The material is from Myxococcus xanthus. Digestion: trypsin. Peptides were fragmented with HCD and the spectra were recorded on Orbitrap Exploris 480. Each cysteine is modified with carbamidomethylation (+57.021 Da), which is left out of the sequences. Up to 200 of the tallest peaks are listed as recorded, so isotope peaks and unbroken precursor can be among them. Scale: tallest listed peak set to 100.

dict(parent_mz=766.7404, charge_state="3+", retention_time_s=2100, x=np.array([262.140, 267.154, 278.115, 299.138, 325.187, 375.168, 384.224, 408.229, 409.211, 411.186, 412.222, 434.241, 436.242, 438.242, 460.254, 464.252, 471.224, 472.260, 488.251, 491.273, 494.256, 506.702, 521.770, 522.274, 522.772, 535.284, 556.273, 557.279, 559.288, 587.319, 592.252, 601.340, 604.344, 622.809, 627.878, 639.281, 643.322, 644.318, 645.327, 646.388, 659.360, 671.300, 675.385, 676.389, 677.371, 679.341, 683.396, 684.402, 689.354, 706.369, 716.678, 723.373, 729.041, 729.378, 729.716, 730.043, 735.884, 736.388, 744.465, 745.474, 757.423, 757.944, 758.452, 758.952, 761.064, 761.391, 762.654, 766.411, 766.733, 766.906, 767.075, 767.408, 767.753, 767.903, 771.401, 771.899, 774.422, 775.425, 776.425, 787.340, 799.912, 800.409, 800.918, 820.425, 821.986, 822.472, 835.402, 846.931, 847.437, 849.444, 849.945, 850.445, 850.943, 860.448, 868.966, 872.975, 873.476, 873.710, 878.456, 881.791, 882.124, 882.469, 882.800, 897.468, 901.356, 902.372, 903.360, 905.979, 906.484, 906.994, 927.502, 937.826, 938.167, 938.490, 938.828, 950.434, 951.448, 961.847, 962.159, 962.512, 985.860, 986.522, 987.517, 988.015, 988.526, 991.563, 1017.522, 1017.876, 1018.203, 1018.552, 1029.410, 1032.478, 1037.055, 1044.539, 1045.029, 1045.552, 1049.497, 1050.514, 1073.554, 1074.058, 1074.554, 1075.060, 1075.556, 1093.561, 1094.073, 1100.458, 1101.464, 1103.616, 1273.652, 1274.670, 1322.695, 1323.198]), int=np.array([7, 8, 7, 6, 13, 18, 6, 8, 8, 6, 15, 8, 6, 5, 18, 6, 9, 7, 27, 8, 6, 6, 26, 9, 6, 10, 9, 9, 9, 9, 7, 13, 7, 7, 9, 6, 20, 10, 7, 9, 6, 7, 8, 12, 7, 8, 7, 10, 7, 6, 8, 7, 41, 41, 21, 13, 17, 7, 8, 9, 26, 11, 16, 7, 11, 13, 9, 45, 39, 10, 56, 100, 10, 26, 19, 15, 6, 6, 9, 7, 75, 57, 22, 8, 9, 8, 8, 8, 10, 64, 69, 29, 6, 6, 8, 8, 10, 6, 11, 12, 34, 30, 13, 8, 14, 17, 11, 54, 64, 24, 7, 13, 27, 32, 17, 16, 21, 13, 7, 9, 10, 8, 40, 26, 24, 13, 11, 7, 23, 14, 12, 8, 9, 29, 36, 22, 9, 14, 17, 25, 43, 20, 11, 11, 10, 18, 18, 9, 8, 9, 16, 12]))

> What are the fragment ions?
y7 771.401; y8 +R 927.502; y8²⁺ 464.252; y9²⁺ +D 521.770; y12²⁺ +LSD 679.341; y13²⁺ +L 735.884; y15²⁺ +GA 799.912; y16²⁺ +V 849.444; y17²⁺ +L 905.979; y18²⁺ +Y 987.517; y19²⁺ +N 1044.539; b3 +LPN 325.187; b4 +Y 488.251; b5 +L 601.340; b7 +VG 757.423; y17-NH3²⁺ 897.468; b4-NH3 471.224; a4 460.254; precursor-NH3³⁺ 761.064; int. PNY 375.168; int. PNYLV 587.319; y9²⁺ isotope 522.274; y9²⁺ 2nd isotope 522.772; y13²⁺ isotope 736.388; y15²⁺ isotope 800.409; y16²⁺ isotope 849.945; y16²⁺ 2nd isotope 850.445; y16²⁺ 3rd isotope 850.943; y17²⁺ isotope 906.484; y18²⁺ isotope 988.015

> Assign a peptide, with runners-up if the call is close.
LPNYLVGALLSDDRPELAEGR (confidence 0.99)
Likely co-fragmented peptide: VAAPPPAATPAAPAPAAEKPVEKPGHQVTSPFVGTFYR, charge 5, m/z 765.81; its peaks: b7 604.344; y5 643.322; b8 675.385; y11 1273.652